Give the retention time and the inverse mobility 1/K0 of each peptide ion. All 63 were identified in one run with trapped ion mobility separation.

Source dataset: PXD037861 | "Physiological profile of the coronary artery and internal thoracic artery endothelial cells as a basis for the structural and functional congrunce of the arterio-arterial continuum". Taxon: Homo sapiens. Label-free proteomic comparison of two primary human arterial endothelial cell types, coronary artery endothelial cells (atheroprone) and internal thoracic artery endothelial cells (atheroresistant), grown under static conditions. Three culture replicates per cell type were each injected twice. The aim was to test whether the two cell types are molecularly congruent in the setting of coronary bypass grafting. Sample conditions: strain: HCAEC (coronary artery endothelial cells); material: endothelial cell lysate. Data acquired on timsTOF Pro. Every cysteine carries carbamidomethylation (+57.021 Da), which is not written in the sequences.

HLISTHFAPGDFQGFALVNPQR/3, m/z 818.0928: 32.3 min, 1/K0 1.055
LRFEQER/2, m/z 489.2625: 9.7 min, 1/K0 0.868
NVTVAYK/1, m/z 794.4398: 15.2 min, 1/K0 1.076
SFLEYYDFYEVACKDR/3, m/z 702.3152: 34.9 min, 1/K0 0.949
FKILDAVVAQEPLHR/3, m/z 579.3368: 28.3 min, 1/K0 0.918
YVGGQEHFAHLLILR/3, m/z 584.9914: 26.5 min, 1/K0 0.899
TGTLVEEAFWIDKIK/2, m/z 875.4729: 35.2 min, 1/K0 1.192
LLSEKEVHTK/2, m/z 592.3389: 8.0 min, 1/K0 0.954
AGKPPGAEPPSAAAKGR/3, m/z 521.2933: 9.5 min, 1/K0 0.908
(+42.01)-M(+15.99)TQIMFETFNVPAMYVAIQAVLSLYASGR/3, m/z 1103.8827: 47.3 min, 1/K0 1.239
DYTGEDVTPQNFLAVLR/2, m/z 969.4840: 40.5 min, 1/K0 1.145
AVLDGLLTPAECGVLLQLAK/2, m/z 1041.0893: 45.5 min, 1/K0 1.253
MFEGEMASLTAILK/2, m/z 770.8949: 40.1 min, 1/K0 1.134
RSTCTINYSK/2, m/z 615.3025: 8.1 min, 1/K0 0.943
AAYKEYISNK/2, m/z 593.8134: 10.6 min, 1/K0 0.938
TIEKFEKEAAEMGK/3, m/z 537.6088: 17.1 min, 1/K0 0.855
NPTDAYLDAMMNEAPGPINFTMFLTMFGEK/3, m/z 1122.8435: 47.4 min, 1/K0 1.139
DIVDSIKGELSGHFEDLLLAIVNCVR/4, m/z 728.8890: 47.4 min, 1/K0 0.986
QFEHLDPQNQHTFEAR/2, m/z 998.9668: 16.0 min, 1/K0 1.186
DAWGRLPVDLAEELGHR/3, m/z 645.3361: 35.1 min, 1/K0 0.918
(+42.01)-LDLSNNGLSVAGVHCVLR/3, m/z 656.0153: 19.9 min, 1/K0 1.032
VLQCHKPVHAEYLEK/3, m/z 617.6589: 10.1 min, 1/K0 0.892
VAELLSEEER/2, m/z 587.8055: 30.0 min, 1/K0 0.906
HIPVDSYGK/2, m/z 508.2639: 10.0 min, 1/K0 0.899
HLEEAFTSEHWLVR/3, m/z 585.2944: 25.1 min, 1/K0 0.910
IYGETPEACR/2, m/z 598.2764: 10.9 min, 1/K0 0.932
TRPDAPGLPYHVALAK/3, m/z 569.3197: 20.2 min, 1/K0 0.925
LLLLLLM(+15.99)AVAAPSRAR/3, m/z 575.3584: 46.7 min, 1/K0 0.947
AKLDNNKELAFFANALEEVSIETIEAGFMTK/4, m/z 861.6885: 47.1 min, 1/K0 1.096
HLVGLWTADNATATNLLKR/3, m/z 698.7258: 28.6 min, 1/K0 1.016
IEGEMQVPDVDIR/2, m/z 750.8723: 25.6 min, 1/K0 1.051
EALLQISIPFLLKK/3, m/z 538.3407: 41.4 min, 1/K0 0.880
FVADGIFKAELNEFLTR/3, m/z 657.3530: 41.8 min, 1/K0 0.879
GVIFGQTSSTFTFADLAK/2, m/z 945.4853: 37.4 min, 1/K0 1.186
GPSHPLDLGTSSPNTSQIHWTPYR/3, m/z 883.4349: 25.1 min, 1/K0 1.001
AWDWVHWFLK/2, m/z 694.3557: 43.6 min, 1/K0 1.024
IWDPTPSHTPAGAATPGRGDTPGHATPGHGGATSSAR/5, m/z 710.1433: 13.8 min, 1/K0 1.010
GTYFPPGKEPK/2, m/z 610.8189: 11.4 min, 1/K0 0.975
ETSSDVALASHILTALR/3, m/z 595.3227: 36.9 min, 1/K0 0.918
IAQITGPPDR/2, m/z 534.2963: 13.3 min, 1/K0 0.863
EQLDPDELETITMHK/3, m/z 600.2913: 27.2 min, 1/K0 0.905
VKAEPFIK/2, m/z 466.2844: 12.4 min, 1/K0 0.857
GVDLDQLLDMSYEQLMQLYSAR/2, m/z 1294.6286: 47.3 min, 1/K0 1.275
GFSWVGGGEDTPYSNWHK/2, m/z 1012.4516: 27.7 min, 1/K0 1.207
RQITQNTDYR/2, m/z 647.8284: 7.9 min, 1/K0 0.970
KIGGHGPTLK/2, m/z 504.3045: 7.2 min, 1/K0 0.887
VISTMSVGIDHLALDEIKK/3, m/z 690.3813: 29.3 min, 1/K0 0.983
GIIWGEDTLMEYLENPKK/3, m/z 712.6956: 40.6 min, 1/K0 0.959
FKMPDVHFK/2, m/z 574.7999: 21.5 min, 1/K0 0.917
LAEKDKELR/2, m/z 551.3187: 7.5 min, 1/K0 0.921
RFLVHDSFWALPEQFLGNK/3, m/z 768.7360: 38.3 min, 1/K0 0.957
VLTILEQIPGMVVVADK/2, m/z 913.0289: 42.8 min, 1/K0 1.177
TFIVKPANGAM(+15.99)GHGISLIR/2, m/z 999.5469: 34.5 min, 1/K0 1.230
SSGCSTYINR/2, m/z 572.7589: 9.3 min, 1/K0 0.904
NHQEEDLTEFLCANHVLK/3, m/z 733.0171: 30.3 min, 1/K0 1.027
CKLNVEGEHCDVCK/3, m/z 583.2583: 9.8 min, 1/K0 0.889
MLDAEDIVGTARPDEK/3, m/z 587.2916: 23.4 min, 1/K0 0.937
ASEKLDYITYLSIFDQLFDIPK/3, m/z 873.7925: 47.1 min, 1/K0 1.109
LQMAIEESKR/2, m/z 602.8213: 12.7 min, 1/K0 0.982
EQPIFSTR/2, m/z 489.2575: 14.9 min, 1/K0 0.863
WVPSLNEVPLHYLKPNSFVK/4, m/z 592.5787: 34.7 min, 1/K0 0.915
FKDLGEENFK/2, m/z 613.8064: 15.2 min, 1/K0 0.961
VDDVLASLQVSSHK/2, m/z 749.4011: 23.5 min, 1/K0 1.083